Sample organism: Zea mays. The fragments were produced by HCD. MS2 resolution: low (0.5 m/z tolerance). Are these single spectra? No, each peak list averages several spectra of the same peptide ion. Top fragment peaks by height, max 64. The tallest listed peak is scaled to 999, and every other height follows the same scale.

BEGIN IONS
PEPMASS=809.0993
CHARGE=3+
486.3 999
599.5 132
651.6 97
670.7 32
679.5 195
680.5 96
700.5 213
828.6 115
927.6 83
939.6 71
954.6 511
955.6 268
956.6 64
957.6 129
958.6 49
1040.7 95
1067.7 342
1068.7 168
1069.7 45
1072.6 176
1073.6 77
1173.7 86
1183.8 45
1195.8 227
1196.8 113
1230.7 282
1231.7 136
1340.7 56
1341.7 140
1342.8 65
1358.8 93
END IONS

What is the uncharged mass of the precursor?
From (m/z − 1.00728) × 3 we get 2424.276 Da.

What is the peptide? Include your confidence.
1. AAVRPAIQFIQGTDEQTIPDVR (very strong)

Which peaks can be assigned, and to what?
486.3  y4
599.5  y5
700.5  y6
828.6  y7
957.6  y8
1072.6  y9
1173.7  y10
1230.7  y11
1358.8  y12
679.5  b7
954.6  b9
1067.7  b10
1195.8  b11
939.6  y8-H2O
1340.7  y12-H2O
1341.7  y12-NH3
651.6  a7
680.5  b7 isotope
955.6  b9 isotope
958.6  y8 isotope
1068.7  b10 isotope
1073.6  y9 isotope
1196.8  b11 isotope
1231.7  y11 isotope
1342.8  y12-NH3 isotope

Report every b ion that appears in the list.
b7, b9, b10 and b11.

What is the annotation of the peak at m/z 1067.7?
m/z 1067.7 is labelled b10, which refers to the first 10 residues (AAVRPAIQFI), charge 1+.

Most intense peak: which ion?
m/z 486.3 is identified as y4, representing the last 4 residues (PDVR), charge 1+.

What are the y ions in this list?
y4, y5, y6, y7, y8, y9, y10, y11 and y12.